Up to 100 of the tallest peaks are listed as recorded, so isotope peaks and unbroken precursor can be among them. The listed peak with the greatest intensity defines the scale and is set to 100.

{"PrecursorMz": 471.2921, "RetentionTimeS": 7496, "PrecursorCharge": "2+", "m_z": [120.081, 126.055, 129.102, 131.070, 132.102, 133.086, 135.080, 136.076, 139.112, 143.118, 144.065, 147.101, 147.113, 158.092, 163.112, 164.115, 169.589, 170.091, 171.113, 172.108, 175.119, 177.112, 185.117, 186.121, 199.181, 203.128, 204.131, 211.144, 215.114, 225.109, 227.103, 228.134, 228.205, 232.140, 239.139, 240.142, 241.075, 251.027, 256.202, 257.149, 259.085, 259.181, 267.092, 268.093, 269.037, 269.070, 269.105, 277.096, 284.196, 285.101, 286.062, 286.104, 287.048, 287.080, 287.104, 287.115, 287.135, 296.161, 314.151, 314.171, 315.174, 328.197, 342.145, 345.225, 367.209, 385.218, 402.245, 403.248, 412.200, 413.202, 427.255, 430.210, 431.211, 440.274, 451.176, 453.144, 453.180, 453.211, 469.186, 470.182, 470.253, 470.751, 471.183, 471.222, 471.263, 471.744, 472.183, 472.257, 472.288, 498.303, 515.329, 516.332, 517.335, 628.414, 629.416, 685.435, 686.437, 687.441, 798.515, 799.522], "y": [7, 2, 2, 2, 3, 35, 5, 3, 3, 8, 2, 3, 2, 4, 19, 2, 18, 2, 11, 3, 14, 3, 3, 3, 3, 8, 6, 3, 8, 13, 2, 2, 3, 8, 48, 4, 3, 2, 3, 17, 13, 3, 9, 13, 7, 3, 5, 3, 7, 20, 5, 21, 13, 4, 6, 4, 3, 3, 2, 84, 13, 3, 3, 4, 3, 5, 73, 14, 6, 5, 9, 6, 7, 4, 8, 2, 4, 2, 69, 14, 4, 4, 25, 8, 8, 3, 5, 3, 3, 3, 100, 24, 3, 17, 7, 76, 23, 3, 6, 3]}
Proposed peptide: [Acetyl]-TLGILGLGR
Estimated probability: 85%
Molecular formula: C42H76N12O12
Precursor error: -1.0 ppm
Measured neutral mass: 940.570 Da
Peak annotations:
y1 175.119
y2 232.140
y3 345.225
y4 402.245
y5 515.329
y6 628.414
y7 685.435
y8 798.515
b1 144.065
b2 257.149
b3 314.171
b4 427.255
y1-NH3 158.092
y2-NH3 215.114
y3-NH3 328.197
y4-NH3 385.218
y5-NH3 498.303
b2-H2O 239.139
b3-H2O 296.161
int. LG-CO 143.118
int. LG 171.113
int. GLG 228.134
int. LGI 284.196
b2-H2O isotope 240.142
b3 isotope 315.174
y4 isotope 403.248
y5 isotope 516.332
y5 2nd isotope 517.335
y6 isotope 629.416
y7 isotope 686.437
y7 2nd isotope 687.441
y8 isotope 799.522

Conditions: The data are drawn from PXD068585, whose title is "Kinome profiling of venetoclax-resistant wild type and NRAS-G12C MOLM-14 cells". Sample source (organism): Homo sapiens. The sample: strain: MOLM-14; material: cells; genotype: NRAS G12C; extract: multiplexed kinase inhibitor bead enrichment. The peptides result from digestion with trypsin. For these measurements the instrument was Q Exactive HF and fragmentation was done by HCD.